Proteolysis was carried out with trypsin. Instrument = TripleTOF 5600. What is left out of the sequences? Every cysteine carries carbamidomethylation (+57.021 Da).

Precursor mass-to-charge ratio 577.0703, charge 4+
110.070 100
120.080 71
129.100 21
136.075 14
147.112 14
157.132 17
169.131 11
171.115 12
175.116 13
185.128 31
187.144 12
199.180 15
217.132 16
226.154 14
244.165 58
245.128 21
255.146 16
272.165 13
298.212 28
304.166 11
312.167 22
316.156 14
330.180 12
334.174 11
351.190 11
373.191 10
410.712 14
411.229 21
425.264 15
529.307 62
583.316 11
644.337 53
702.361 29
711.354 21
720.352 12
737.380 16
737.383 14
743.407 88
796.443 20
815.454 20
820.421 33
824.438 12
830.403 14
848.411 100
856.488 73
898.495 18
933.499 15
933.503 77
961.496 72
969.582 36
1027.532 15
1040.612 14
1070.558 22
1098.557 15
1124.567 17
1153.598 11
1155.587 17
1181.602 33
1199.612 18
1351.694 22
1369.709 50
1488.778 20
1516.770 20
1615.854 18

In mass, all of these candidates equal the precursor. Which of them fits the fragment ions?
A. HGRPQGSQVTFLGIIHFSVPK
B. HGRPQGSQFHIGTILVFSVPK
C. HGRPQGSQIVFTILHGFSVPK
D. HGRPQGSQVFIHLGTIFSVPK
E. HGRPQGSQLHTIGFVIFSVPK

The peptide is HGRPQGSQLHTIGFVIFSVPK (E).

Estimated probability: 99%
Explained peaks: 110.07 = imm. H; 120.08 = imm. F; 147.11 = y1; 226.15 = y2-H2O; 244.17 = y2; 304.17 = int GFV; 334.17 = int FSV; 351.19 = b3; 529.31 = y14+++; 720.35 = b7; 820.42 = a8; 830.40 = b8-H2O; 848.41 = b8; 856.49 = y16-H2O++; 933.50 = a9; 961.50 = b9; 1070.56 = a10; 1098.56 = b10; 1181.60 = b11-H2O; 1199.61 = b11; 1351.69 = b13-H2O; 1369.71 = b13; 1488.78 = a14; 1516.77 = b14; 1615.85 = b15